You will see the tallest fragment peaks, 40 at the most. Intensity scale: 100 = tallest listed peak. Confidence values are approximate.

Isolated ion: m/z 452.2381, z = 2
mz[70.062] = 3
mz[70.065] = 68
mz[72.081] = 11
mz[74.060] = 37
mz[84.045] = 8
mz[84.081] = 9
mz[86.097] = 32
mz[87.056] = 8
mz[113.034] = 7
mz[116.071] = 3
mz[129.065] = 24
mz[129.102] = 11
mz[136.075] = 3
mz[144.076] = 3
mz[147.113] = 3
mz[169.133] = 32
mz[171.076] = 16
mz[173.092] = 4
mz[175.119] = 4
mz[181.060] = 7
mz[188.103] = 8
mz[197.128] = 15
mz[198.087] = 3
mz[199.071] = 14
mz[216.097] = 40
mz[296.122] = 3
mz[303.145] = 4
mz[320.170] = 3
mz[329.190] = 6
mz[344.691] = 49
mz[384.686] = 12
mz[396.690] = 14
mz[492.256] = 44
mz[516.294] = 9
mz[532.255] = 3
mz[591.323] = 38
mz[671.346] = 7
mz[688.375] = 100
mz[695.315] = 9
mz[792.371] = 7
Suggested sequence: TNPVYRGP (0.99)
Precursor error: +0.7 ppm | Explained intensity: 74% | Bonds covered: 6 of 7 | Species: Homo sapiens
Annotated peaks:
mz[70.062] = 3 "?"
mz[70.065] = 68 "Imm-P"
mz[72.081] = 11 "Imm-V"
mz[74.060] = 37 "a(1)"
mz[84.045] = 8 "?"
mz[84.081] = 9 "?"
mz[86.097] = 32 "?"
mz[87.056] = 8 "Imm-N"
mz[113.034] = 7 "?"
mz[116.071] = 3 "y(1)"
mz[129.065] = 24 "?"
mz[129.102] = 11 "?"
mz[136.075] = 3 "Imm-Y"
mz[144.076] = 3 "?"
mz[147.113] = 3 "?"
mz[169.133] = 32 "PV-28 internal"
mz[171.076] = 16 "?"
mz[173.092] = 4 "y(2)"
mz[175.119] = 4 "?"
mz[181.060] = 7 "?"
mz[188.103] = 8 "a(2)"
mz[197.128] = 15 "PV internal"
mz[198.087] = 3 "b(2)-18"
mz[199.071] = 14 "b(2)-17"
mz[216.097] = 40 "b(2)"
mz[296.122] = 3 "b(3)-17"
mz[303.145] = 4 "?"
mz[320.170] = 3 "YR internal"
mz[329.190] = 6 "y(3)"
mz[344.691] = 49 "y(6)^2"
mz[384.686] = 12 "?"
mz[396.690] = 14 "?"
mz[492.256] = 44 "y(4)"
mz[516.294] = 9 "PVYR internal"
mz[532.255] = 3 "?"
mz[591.323] = 38 "y(5)"
mz[671.346] = 7 "y(6)-17"
mz[688.375] = 100 "y(6)"
mz[695.315] = 9 "?"
mz[792.371] = 7 "?"

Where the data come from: The sample was taken from Homo sapiens. Experimental condition: material: urine; method: MStern blot, Q Exactive, 75 min gradient, DDA. Frag. method: HCD.